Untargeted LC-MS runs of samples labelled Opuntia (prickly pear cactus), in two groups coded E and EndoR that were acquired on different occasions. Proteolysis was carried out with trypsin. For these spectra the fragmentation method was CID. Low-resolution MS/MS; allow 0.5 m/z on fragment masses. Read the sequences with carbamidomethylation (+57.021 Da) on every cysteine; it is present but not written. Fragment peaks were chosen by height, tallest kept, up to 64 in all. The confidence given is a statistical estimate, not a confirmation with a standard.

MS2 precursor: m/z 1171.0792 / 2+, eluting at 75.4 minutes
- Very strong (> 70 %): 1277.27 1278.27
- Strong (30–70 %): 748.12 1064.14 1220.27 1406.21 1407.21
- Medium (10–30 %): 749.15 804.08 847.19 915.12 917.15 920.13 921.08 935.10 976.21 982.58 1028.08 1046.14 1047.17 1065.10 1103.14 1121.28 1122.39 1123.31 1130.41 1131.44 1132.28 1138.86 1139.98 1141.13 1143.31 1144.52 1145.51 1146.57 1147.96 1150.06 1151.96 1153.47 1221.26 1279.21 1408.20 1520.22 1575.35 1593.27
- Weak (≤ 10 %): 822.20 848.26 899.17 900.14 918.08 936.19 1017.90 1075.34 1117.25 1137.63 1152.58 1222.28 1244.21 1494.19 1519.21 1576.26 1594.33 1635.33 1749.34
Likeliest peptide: LTYTLDDIEGPFEVSQDGTIK [99%]
Mods: none
Chemical formula: C104H161N23O38
Error: +2.8 ppm
Precursor neutral mass: 2340.144 Da
Order taken from the database: L1-L5, S15-K21
Annotation:
| m/z | ion |
|---|---|
| 748.12 | y7 |
| 749.15 | y7 isotope |
| 804.08 | b7-18 |
| 822.20 | b7 |
| 847.19 | y8 |
| 848.26 | y8 isotope |
| 917.15 | b8-18 |
| 918.08 | b8-18 isotope |
| 935.10 | b8 |
| 936.19 | b8 isotope |
| 976.21 | y9 |
| 1046.14 | b9-18 |
| 1047.17 | b9-18 isotope |
| 1064.14 | b9 |
| 1065.10 | b9 isotope |
| 1103.14 | b10-18 |
| 1121.28 | b10 |
| 1122.39 | b10 isotope |
| 1123.31 | y10 |
| 1220.27 | y11 |
| 1221.26 | y11 isotope |
| 1277.27 | y12 |
| 1278.27 | y12 isotope |
| 1406.21 | y13 |
| 1407.21 | y13 isotope |
| 1575.35 | b14-18 |
| 1576.26 | b14-18 isotope |
| 1749.34 | y16 |